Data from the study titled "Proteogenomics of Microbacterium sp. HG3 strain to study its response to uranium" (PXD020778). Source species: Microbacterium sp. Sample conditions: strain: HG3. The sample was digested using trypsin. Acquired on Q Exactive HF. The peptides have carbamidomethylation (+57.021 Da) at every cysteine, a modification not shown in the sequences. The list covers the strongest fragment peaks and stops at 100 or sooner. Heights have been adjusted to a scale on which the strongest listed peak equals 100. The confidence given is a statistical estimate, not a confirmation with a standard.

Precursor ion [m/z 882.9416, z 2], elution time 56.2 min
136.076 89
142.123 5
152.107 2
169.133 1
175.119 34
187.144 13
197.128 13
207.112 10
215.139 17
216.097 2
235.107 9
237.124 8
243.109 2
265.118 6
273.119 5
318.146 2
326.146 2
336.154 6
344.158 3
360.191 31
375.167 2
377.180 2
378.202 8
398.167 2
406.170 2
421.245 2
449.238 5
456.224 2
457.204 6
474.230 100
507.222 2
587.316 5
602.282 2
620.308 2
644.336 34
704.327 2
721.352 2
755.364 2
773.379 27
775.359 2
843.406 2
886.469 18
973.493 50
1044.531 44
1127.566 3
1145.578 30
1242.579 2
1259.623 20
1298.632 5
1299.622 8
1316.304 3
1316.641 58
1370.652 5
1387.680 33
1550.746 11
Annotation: 175.119 (y1 +R), 377.180 (y3 +SD), 474.230 (y4 +P), 587.316 (y5 +L), 644.336 (y6 +G), 773.379 (y7 +E), 886.469 (y8 +L), 973.493 (y9 +S), 1044.531 (y10 +A), 1145.578 (y11 +T), 1259.623 (y12 +N), 1316.641 (y13 +G), 1387.680 (y14 +A), 1550.746 (y15 +Y), 215.139 (b2 +LT), 378.202 (b3 +Y), 449.238 (b4 +A), 620.308 (b6 +GN), 721.352 (b7 +T), 273.119 (y2-NH3), 456.224 (y4-H2O), 457.204 (y4-NH3), 755.364 (y7-H2O), 1127.566 (y11-H2O), 1298.632 (y13-H2O), 1299.622 (y13-NH3), 1370.652 (y14-NH3), 197.128 (b2-H2O), 360.191 (b3-H2O), 704.327 (b7-NH3), 775.359 (b8-NH3), 187.144 (a2), 421.245 (a4), 207.112 (int(YA-CO)), 216.097 (int(NT)), 235.107 (int(YA)), 237.124 (int(TY-CO)), 243.109 (int(AGN)), 265.118 (int(TY)), 318.146 (int(TYA-H2O)), 336.154 (int(TYA)), 344.158 (int(AGNT)), 406.170 (int(YAGN)), 136.076 (imm Y)
ID: LTYAGNTASLEGLPSDR
Confidence: 99%
Mods: none | Calculated monoisotopic mass: 1763.8690 Da | Matched intensity: 97% | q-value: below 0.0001